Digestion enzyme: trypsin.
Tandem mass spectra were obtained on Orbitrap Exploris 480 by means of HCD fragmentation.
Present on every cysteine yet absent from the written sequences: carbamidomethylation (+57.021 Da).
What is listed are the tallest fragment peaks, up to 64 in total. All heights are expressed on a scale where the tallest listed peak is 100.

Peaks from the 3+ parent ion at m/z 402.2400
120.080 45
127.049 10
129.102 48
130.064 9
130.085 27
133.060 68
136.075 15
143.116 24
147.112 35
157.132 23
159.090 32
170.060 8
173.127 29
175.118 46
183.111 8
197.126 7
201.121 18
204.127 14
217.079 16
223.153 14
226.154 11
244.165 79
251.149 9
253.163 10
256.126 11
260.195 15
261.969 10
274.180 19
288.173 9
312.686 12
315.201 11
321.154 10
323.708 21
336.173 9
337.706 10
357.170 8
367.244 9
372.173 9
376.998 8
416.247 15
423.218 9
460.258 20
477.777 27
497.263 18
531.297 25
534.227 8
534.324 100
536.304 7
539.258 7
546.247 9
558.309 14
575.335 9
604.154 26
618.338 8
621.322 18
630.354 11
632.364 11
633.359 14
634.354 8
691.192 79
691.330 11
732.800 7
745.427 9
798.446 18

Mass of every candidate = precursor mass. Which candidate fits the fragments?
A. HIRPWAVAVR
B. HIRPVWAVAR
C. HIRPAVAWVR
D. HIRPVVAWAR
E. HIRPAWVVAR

C, namely HIRPAVAWVR. Counting the matched b and y ions gives 5 for A, 5 for B, 10 for C, 5 for D and 7 for E.

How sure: 99%
Fragment assignments: 159.09 is imm W, 175.12 is y1, 204.13 is b3 2+, 223.15 is a2, 251.15 is b2, 274.18 is y2, 288.17 is b5 2+, 337.71 is b6 2+, 367.24 is internal-IRP, 460.26 is y3, 477.78 is y8 2+, 531.30 is y4, 534.32 is y9 2+, 558.31 is b5-NH3, 575.34 is b5, 745.43 is b7, 798.45 is y7